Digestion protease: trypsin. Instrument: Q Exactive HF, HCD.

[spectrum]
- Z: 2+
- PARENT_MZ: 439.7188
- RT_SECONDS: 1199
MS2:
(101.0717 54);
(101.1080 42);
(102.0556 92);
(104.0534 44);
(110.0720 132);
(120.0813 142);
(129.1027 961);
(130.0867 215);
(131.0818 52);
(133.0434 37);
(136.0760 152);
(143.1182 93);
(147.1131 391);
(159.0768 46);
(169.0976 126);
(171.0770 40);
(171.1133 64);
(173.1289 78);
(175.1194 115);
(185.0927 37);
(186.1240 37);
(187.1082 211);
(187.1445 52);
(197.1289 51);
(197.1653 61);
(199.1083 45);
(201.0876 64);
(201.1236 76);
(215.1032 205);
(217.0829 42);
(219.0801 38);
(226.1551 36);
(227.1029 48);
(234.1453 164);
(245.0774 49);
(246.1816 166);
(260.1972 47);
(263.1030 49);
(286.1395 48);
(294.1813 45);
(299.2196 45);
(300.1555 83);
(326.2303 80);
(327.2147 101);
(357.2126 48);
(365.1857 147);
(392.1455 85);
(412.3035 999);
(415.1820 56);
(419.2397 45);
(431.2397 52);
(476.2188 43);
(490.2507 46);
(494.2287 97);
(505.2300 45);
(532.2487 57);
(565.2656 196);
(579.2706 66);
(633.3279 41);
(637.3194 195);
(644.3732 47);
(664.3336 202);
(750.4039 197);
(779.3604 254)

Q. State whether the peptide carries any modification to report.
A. Negative.

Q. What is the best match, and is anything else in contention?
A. VDVAEMSK (0.99)

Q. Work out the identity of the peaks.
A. 101.11 [immonium K], 102.06 [immonium E], 104.05 [immonium M], 129.10 [y(1)-H2O], 130.09 [y(1)-NH3], 147.11 [y(1)], 187.11 [a(2)], 215.10 [b(2)], 234.15 [y(2)], 286.14 [int. DVA], 300.16 [int. VAE], 365.19 [y(3)], 415.18 [int. DVAE], 476.22 [y(4)-H2O], 494.23 [y(4)], 565.27 [y(5)], 664.33 [y(6)], 779.36 [y(7)]
Likely co-fragmented peptide: KLFDEVK (2+, m/z 439.75): 246.18 [y(2)], 490.25 [y(4)], 633.33 [b(5)], 637.32 [y(5)], 750.40 [y(6)]